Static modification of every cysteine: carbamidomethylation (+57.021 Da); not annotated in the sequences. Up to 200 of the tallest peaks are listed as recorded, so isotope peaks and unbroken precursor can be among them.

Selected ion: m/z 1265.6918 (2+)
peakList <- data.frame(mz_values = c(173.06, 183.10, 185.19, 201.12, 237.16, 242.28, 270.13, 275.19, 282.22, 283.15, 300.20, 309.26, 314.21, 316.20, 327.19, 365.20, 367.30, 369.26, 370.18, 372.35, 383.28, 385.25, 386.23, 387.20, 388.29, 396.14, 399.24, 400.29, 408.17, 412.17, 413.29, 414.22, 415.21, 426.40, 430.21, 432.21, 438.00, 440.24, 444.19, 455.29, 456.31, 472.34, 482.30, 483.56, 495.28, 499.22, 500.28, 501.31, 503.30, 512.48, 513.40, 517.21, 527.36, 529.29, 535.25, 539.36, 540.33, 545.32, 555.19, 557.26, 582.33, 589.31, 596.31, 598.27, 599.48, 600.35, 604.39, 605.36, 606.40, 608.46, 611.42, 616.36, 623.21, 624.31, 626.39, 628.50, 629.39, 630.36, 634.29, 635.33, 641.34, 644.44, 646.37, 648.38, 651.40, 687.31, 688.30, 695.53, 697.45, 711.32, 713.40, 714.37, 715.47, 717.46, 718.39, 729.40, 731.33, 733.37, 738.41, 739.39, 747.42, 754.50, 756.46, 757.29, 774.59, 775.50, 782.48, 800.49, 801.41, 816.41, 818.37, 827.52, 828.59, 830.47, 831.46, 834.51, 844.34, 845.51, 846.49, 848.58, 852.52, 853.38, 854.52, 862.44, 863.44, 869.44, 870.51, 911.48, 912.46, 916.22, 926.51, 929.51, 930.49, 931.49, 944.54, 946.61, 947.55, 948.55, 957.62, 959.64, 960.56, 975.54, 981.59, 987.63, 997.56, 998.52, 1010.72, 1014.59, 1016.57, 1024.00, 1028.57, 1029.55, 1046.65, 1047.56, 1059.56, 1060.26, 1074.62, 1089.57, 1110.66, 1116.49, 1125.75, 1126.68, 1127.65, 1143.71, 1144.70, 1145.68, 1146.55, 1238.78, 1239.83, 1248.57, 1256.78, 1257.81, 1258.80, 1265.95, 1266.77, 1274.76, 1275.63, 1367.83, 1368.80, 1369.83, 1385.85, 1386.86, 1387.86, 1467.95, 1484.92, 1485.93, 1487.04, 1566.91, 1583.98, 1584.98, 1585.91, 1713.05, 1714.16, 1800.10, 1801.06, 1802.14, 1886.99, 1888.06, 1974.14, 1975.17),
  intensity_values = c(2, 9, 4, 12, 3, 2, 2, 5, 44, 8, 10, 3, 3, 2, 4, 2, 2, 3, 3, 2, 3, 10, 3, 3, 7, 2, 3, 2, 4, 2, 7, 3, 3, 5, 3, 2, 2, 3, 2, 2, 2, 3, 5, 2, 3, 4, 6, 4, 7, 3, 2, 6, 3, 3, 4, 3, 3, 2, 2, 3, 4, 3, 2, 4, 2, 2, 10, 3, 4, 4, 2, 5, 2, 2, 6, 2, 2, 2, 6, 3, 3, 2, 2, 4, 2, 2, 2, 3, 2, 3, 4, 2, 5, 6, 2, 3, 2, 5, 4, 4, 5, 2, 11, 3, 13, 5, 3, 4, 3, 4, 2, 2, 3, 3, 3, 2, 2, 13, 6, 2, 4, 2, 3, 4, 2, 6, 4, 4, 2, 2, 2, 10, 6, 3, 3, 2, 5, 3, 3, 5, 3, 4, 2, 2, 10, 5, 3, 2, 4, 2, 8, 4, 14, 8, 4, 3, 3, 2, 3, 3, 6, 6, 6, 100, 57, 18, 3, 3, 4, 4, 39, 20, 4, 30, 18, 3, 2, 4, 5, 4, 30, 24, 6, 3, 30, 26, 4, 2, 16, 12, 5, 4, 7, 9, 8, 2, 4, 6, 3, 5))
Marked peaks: y11 = 1143.71; y11 isotope = 1144.70; b3-H2O = 282.22; y13 = 1385.85; y14 = 1484.92; y14 isotope = 1485.93; y13 isotope = 1386.86; b12 = 1145.68; y15 = 1583.98; b11 or y10 = 1046.65; y7 = 774.59; y8 = 845.51; y15 isotope = 1584.98; b2 = 201.12; y7-H2O = 756.46; a4 = 385.25; b10-H2O = 929.51; b3 = 300.20; y5 = 604.39; y17 = 1800.10; b2-H2O = 183.10; y17 isotope = 1801.06; b11-H2O = 1028.57; y3 = 388.29; b4 = 413.29; y4 = 503.30; b7-H2O = 626.39; b12-H2O = 1127.65; y11-NH3 = 1126.68; y8 isotope = 846.49; y6 = 717.46; b10-H2O isotope = 930.49; b5 = 500.28; y7 isotope = 775.50; y2 = 275.19; y13-NH3 = 1368.80; b10 = 947.55; b5-H2O = 482.30; y9 = 959.64; y16 = 1713.05; b9-H2O = 800.49; b11-H2O isotope = 1029.55; y18 = 1886.99; y13-H2O = 1367.83; b8-H2O = 713.40; y9 isotope = 960.56; b13 = 1274.76; y7-H2O isotope = 757.29; y5 isotope = 605.36; y8-NH3 = 828.59; b6-H2O = 539.36; b10 isotope = 948.55; b9-H2O isotope = 801.41; a5 = 472.34; y19 = 1974.14; b12 isotope = 1146.55; y12-H2O = 1238.78; y15-NH3 = 1566.91; y8-H2O = 827.52; b8-H2O isotope = 714.37; b13 isotope = 1275.63; b7 = 644.44; y6 isotope = 718.39
Likeliest peptide: VTVISGSSSEVVELPSNAGLTDLKK
Confidence: confident
Modified residues: none
Share of listed intensity explained: 55%
Cleavages seen: 21 of 24
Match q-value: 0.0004
Source protein: Putative enoyl-CoA reductase (ENCR, Q57ZC7)
Position in protein: 3-27

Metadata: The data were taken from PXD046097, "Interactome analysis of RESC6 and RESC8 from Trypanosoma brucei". The sample under study is from Trypanosoma brucei. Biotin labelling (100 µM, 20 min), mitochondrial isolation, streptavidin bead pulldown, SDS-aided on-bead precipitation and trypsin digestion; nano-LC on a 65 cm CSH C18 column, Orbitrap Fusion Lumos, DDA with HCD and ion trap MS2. Experimental condition: strain: procyclic form 29-13; material: mitochondrial extract; extract: streptavidin pulldown of biotinylated proteins; genotype: parental (no TurboID). Protease used: trypsin. MS2 spectra: HCD, acquired on Orbitrap Fusion Lumos. Low-resolution MS/MS; allow 0.5 m/z on fragment masses.